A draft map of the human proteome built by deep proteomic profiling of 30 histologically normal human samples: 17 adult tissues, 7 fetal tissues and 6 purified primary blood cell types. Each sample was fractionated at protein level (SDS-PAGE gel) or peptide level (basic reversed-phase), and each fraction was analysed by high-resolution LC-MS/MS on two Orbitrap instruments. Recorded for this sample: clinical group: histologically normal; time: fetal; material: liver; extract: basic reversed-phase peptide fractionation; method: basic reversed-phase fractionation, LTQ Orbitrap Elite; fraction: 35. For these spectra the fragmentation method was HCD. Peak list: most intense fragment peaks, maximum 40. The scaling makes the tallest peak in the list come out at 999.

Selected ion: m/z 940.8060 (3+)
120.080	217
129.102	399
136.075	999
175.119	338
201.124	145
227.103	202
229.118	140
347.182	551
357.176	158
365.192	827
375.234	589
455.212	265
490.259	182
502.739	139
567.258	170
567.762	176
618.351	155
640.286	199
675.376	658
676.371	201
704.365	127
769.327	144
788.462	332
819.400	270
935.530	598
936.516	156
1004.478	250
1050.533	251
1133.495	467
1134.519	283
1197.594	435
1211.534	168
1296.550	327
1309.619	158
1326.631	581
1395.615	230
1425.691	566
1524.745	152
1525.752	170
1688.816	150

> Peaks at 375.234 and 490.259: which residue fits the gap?
With a residue mass of 115.027, aspartate (D) matches the gap of 115.025.

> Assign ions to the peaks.
- 175.119: y1
- 375.234: y3
- 490.259: y4
- 618.351: y5
- 675.376: y6
- 788.462: y7
- 935.530: y8
- 365.192: b3
- 704.365: b6
- 819.400: b7
- 1004.478: b9
- 502.739: b9^2
- 567.258: b10^2
- 1309.619: y11-NH3
- 347.182: b3-H2O
- 640.286: b11-NH3^2
- 201.124: internal-SI
- 227.103: internal-PE
- 229.118: internal-LD
- 455.212: internal-PELD
- 120.080: immonium F
- 136.075: immonium Y
- 567.762: b10^2 isotope

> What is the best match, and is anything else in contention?
NLHPELDGQEYVVEFDFLGKDSIR
Probability correct: 99%
Next best: none

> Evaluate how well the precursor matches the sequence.
We calculate m/z 940.7995, so the error is +6.9 ppm.

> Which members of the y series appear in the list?
y1, y3, y4, y5, y6, y7 and y8.

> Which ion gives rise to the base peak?
The peak at m/z 136.075 is the ion immonium Y, which here means the immonium ion of tyrosine.